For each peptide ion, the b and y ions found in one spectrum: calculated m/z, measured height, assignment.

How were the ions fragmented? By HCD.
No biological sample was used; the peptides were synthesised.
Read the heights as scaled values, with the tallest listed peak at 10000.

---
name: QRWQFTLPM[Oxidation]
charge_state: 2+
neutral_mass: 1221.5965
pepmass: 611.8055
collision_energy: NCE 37
peak_list:
- mz: 166.053
  rel_int: 4500
  ann: "y1"
- mz: 263.106
  rel_int: 10000
  ann: "y2"
- mz: 285.167
  rel_int: 400
  ann: "b2"
- mz: 376.190
  rel_int: 400
  ann: "y3"
- mz: 599.305
  rel_int: 500
  ann: "b4"
- mz: 746.373
  rel_int: 400
  ann: "b5"
- mz: 847.421
  rel_int: 1801
  ann: "b6"
- mz: 960.505
  rel_int: 1400
  ann: "b7"

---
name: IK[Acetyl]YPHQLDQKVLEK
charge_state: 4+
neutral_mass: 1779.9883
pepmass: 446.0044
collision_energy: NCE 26
peak_list:
- mz: 147.113
  rel_int: 2300
  ann: "y1"
- mz: 244.658
  rel_int: 400
  ann: "y4++"
- mz: 276.155
  rel_int: 1400
  ann: "y2"
- mz: 284.197
  rel_int: 5000
  ann: "b2"
- mz: 308.705
  rel_int: 400
  ann: "y5++"
- mz: 341.190
  rel_int: 900
  ann: "b5++"
- mz: 372.734
  rel_int: 4199
  ann: "y6++"
- mz: 389.239
  rel_int: 3301
  ann: "y3"
- mz: 405.219
  rel_int: 1899
  ann: "b6++"
- mz: 413.235
  rel_int: 2100
  ann: "y10+++"
- mz: 430.248
  rel_int: 300
  ann: "y7++"
- mz: 431.903
  rel_int: 100
  ann: "b10+++"
- mz: 445.586
  rel_int: 1899
  ann: "y11+++"
- mz: 447.260
  rel_int: 1200
  ann: "b3"
- mz: 461.761
  rel_int: 400
  ann: "b7++"
- mz: 464.926
  rel_int: 600
  ann: "b11+++"
- mz: 486.790
  rel_int: 900
  ann: "y8++"
- mz: 488.308
  rel_int: 3701
  ann: "y4"
- mz: 499.940
  rel_int: 3601
  ann: "y12+++"
- mz: 519.274
  rel_int: 7002
  ann: "b8++"
- mz: 545.635
  rel_int: 400
  ann: "b13+++"
- mz: 550.819
  rel_int: 1000
  ann: "y9++"
- mz: 556.642
  rel_int: 10000
  ann: "y13+++"
- mz: 583.304
  rel_int: 700
  ann: "b9++"
- mz: 616.403
  rel_int: 700
  ann: "y5"
- mz: 619.349
  rel_int: 1899
  ann: "y10++"
- mz: 647.351
  rel_int: 300
  ann: "b10++"
- mz: 667.875
  rel_int: 7500
  ann: "y11++"
- mz: 681.372
  rel_int: 900
  ann: "b5"
- mz: 696.885
  rel_int: 400
  ann: "b11++"
- mz: 744.461
  rel_int: 400
  ann: "y6"
- mz: 749.407
  rel_int: 500
  ann: "y12++"
- mz: 809.430
  rel_int: 300
  ann: "b6"
- mz: 859.488
  rel_int: 500
  ann: "y7"
- mz: 972.572
  rel_int: 300
  ann: "y8"
- mz: 1037.542
  rel_int: 200
  ann: "b8"
- mz: 1100.631
  rel_int: 400
  ann: "y9"
- mz: 1165.600
  rel_int: 200
  ann: "b9"

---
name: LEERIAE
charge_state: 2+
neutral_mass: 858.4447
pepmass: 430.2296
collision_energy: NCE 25
peak_list:
- mz: 148.060
  rel_int: 2500
  ann: "y1"
- mz: 219.098
  rel_int: 1200
  ann: "y2"
- mz: 243.134
  rel_int: 3401
  ann: "b2"
- mz: 321.184
  rel_int: 200
  ann: "b5++"
- mz: 356.703
  rel_int: 600
  ann: "b6++"
- mz: 488.283
  rel_int: 800
  ann: "y4"
- mz: 528.278
  rel_int: 600
  ann: "b4"
- mz: 617.325
  rel_int: 10000
  ann: "y5"
- mz: 641.362
  rel_int: 1400
  ann: "b5"
- mz: 712.399
  rel_int: 2500
  ann: "b6"
- mz: 746.368
  rel_int: 6499
  ann: "y6"

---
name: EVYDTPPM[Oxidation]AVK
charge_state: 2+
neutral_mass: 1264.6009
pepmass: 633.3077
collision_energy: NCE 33
peak_list:
- mz: 147.113
  rel_int: 700
  ann: "y1"
- mz: 229.118
  rel_int: 2600
  ann: "b2"
- mz: 246.181
  rel_int: 200
  ann: "y2"
- mz: 317.218
  rel_int: 400
  ann: "y3"
- mz: 329.683
  rel_int: 900
  ann: "y6++"
- mz: 380.207
  rel_int: 300
  ann: "y7++"
- mz: 464.254
  rel_int: 200
  ann: "y4"
- mz: 507.209
  rel_int: 200
  ann: "b4"
- mz: 561.307
  rel_int: 2500
  ann: "y5"
- mz: 658.359
  rel_int: 10000
  ann: "y6"
- mz: 759.407
  rel_int: 3701
  ann: "y7"
- mz: 874.434
  rel_int: 2700
  ann: "y8"
- mz: 1037.497
  rel_int: 2800
  ann: "y9"

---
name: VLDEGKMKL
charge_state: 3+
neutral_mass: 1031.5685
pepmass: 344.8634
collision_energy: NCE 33
peak_list:
- mz: 132.102
  rel_int: 4800
  ann: "y1"
- mz: 213.160
  rel_int: 1300
  ann: "b2"
- mz: 260.197
  rel_int: 8398
  ann: "y2"
- mz: 288.681
  rel_int: 1100
  ann: "y5++"
- mz: 328.187
  rel_int: 500
  ann: "b3"
- mz: 353.202
  rel_int: 900
  ann: "y6++"
- mz: 391.237
  rel_int: 5200
  ann: "y3"
- mz: 410.715
  rel_int: 2100
  ann: "y7++"
- mz: 467.257
  rel_int: 400
  ann: "y8++"
- mz: 519.332
  rel_int: 1801
  ann: "y4"
- mz: 576.354
  rel_int: 8101
  ann: "y5"
- mz: 705.396
  rel_int: 5200
  ann: "y6"
- mz: 820.423
  rel_int: 10000
  ann: "y7"

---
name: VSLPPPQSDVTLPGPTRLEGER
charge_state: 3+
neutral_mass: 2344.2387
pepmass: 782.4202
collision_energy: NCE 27
peak_list:
- mz: 175.119
  rel_int: 333
  ann: "y1"
- mz: 187.108
  rel_int: 667
  ann: "b2"
- mz: 712.896
  rel_int: 1000
  ann: "y13++"
- mz: 770.410
  rel_int: 333
  ann: "y14++"
- mz: 813.926
  rel_int: 1000
  ann: "y15++"
- mz: 877.955
  rel_int: 333
  ann: "y16++"
- mz: 926.482
  rel_int: 5000
  ann: "y17++"
- mz: 975.008
  rel_int: 6998
  ann: "y18++"
- mz: 1023.534
  rel_int: 10000
  ann: "y19++"
- mz: 1080.076
  rel_int: 333
  ann: "y20++"
- mz: 1123.592
  rel_int: 333
  ann: "y21++"

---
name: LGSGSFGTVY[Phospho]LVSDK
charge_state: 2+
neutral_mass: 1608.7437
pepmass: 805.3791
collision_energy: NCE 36
peak_list:
- mz: 147.113
  rel_int: 3701
  ann: "y1"
- mz: 171.113
  rel_int: 3701
  ann: "b2"
- mz: 258.145
  rel_int: 1600
  ann: "b3"
- mz: 262.140
  rel_int: 2900
  ann: "y2"
- mz: 349.172
  rel_int: 10000
  ann: "y3"
- mz: 448.240
  rel_int: 5498
  ann: "y4"
- mz: 452.215
  rel_int: 300
  ann: "y7++"
- mz: 531.249
  rel_int: 1300
  ann: "y9++"
- mz: 549.267
  rel_int: 200
  ann: "b6"
- mz: 561.324
  rel_int: 4299
  ann: "y5"
- mz: 804.354
  rel_int: 7300
  ann: "y6"
- mz: 903.422
  rel_int: 4299
  ann: "y7"
- mz: 1004.470
  rel_int: 4099
  ann: "y8"
- mz: 1049.434
  rel_int: 300
  ann: "b10"
- mz: 1061.491
  rel_int: 8999
  ann: "y9"
- mz: 1208.560
  rel_int: 2600
  ann: "y10"
- mz: 1295.592
  rel_int: 700
  ann: "y11"
- mz: 1352.613
  rel_int: 700
  ann: "y12"

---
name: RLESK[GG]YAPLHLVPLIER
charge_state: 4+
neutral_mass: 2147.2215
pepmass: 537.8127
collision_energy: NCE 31
peak_list:
- mz: 175.119
  rel_int: 600
  ann: "y1"
- mz: 270.192
  rel_int: 200
  ann: "b2"
- mz: 304.162
  rel_int: 200
  ann: "y2"
- mz: 314.195
  rel_int: 2800
  ann: "y5++"
- mz: 363.729
  rel_int: 100
  ann: "y6++"
- mz: 364.706
  rel_int: 500
  ann: "b5++"
- mz: 399.235
  rel_int: 1801
  ann: "b3"
- mz: 417.246
  rel_int: 1300
  ann: "y3"
- mz: 437.239
  rel_int: 1100
  ann: "b10+++"
- mz: 446.238
  rel_int: 400
  ann: "b6++"
- mz: 474.933
  rel_int: 500
  ann: "b11+++"
- mz: 481.756
  rel_int: 500
  ann: "b7++"
- mz: 486.267
  rel_int: 800
  ann: "b4"
- mz: 488.801
  rel_int: 2200
  ann: "y8++"
- mz: 507.956
  rel_int: 200
  ann: "b12+++"
- mz: 530.330
  rel_int: 800
  ann: "y4"
- mz: 545.343
  rel_int: 100
  ann: "y9++"
- mz: 586.825
  rel_int: 500
  ann: "b9++"
- mz: 593.869
  rel_int: 3601
  ann: "y10++"
- mz: 627.382
  rel_int: 10000
  ann: "y5"
- mz: 629.388
  rel_int: 3501
  ann: "y11++"
- mz: 655.354
  rel_int: 3000
  ann: "b10++"
- mz: 710.919
  rel_int: 2800
  ann: "y12++"
- mz: 711.896
  rel_int: 2500
  ann: "b11++"
- mz: 726.451
  rel_int: 2100
  ann: "y6"
- mz: 728.405
  rel_int: 700
  ann: "b5"
- mz: 761.430
  rel_int: 800
  ann: "b12++"
- mz: 839.535
  rel_int: 1500
  ann: "y7"
- mz: 891.468
  rel_int: 100
  ann: "b6"
- mz: 962.505
  rel_int: 300
  ann: "b7"
- mz: 976.594
  rel_int: 600
  ann: "y8"
- mz: 1089.678
  rel_int: 100
  ann: "y9"
- mz: 1172.642
  rel_int: 100
  ann: "b9"

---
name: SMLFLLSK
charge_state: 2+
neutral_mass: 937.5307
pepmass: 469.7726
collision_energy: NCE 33
peak_list:
- mz: 147.113
  rel_int: 1700
  ann: "y1"
- mz: 219.080
  rel_int: 5200
  ann: "b2"
- mz: 234.145
  rel_int: 4900
  ann: "y2"
- mz: 332.164
  rel_int: 1000
  ann: "b3"
- mz: 347.229
  rel_int: 4399
  ann: "y3"
- mz: 460.313
  rel_int: 3701
  ann: "y4"
- mz: 607.381
  rel_int: 6699
  ann: "y5"
- mz: 720.465
  rel_int: 10000
  ann: "y6"
- mz: 851.506
  rel_int: 500
  ann: "y7"

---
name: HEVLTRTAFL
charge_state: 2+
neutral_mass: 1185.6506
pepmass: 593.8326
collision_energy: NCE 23
peak_list:
- mz: 132.102
  rel_int: 600
  ann: "y1"
- mz: 267.109
  rel_int: 8599
  ann: "b2"
- mz: 279.170
  rel_int: 1300
  ann: "y2"
- mz: 366.177
  rel_int: 2100
  ann: "b3"
- mz: 454.751
  rel_int: 2200
  ann: "b8++"
- mz: 479.261
  rel_int: 1100
  ann: "b4"
- mz: 528.285
  rel_int: 3000
  ann: "b9++"
- mz: 708.404
  rel_int: 1700
  ann: "y6"
- mz: 821.488
  rel_int: 3401
  ann: "y7"
- mz: 908.495
  rel_int: 500
  ann: "b8"
- mz: 920.556
  rel_int: 10000
  ann: "y8"
- mz: 1049.599
  rel_int: 5400
  ann: "y9"

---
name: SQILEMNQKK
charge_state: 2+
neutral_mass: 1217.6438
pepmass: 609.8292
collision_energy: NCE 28
peak_list:
- mz: 147.113
  rel_int: 625
  ann: "y1"
- mz: 216.098
  rel_int: 10000
  ann: "b2"
- mz: 275.208
  rel_int: 469
  ann: "y2"
- mz: 329.182
  rel_int: 3906
  ann: "b3"
- mz: 403.266
  rel_int: 156
  ann: "y3"
- mz: 442.266
  rel_int: 625
  ann: "b4"
- mz: 445.742
  rel_int: 312
  ann: "y7++"
- mz: 502.284
  rel_int: 2656
  ann: "y8++"
- mz: 517.309
  rel_int: 781
  ann: "y4"
- mz: 566.313
  rel_int: 469
  ann: "y9++"
- mz: 571.309
  rel_int: 469
  ann: "b5"
- mz: 648.350
  rel_int: 2031
  ann: "y5"
- mz: 777.392
  rel_int: 3906
  ann: "y6"
- mz: 890.476
  rel_int: 6875
  ann: "y7"
- mz: 1003.560
  rel_int: 5156
  ann: "y8"

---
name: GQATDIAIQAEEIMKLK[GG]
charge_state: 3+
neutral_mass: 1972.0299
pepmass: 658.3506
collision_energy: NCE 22
peak_list:
- mz: 131.081
  rel_int: 100
  ann: "y1++"
- mz: 186.087
  rel_int: 5298
  ann: "b2"
- mz: 257.124
  rel_int: 1801
  ann: "b3"
- mz: 261.156
  rel_int: 2000
  ann: "y1"
- mz: 358.172
  rel_int: 600
  ann: "b4"
- mz: 373.733
  rel_int: 300
  ann: "y5++"
- mz: 374.240
  rel_int: 1500
  ann: "y2"
- mz: 438.255
  rel_int: 100
  ann: "y6++"
- mz: 473.199
  rel_int: 200
  ann: "b5"
- mz: 502.335
  rel_int: 1700
  ann: "y3"
- mz: 502.776
  rel_int: 100
  ann: "y7++"
- mz: 586.283
  rel_int: 800
  ann: "b6"
- mz: 602.324
  rel_int: 800
  ann: "y9++"
- mz: 633.375
  rel_int: 3000
  ann: "y4"
- mz: 657.320
  rel_int: 800
  ann: "b7"
- mz: 658.866
  rel_int: 10000
  ann: "y10++"
- mz: 694.384
  rel_int: 700
  ann: "y11++"
- mz: 746.459
  rel_int: 1801
  ann: "y5"
- mz: 750.926
  rel_int: 400
  ann: "y12++"
- mz: 770.404
  rel_int: 700
  ann: "b8"
- mz: 808.440
  rel_int: 1100
  ann: "y13++"
- mz: 856.948
  rel_int: 300
  ann: "b16++"
- mz: 858.964
  rel_int: 3301
  ann: "y14++"
- mz: 875.502
  rel_int: 1600
  ann: "y6"
- mz: 894.482
  rel_int: 6499
  ann: "y15++"
- mz: 898.463
  rel_int: 400
  ann: "b9"
- mz: 969.500
  rel_int: 300
  ann: "b10"
- mz: 1004.544
  rel_int: 1100
  ann: "y7"
- mz: 1075.582
  rel_int: 1000
  ann: "y8"
- mz: 1203.640
  rel_int: 600
  ann: "y9"
- mz: 1227.585
  rel_int: 400
  ann: "b12"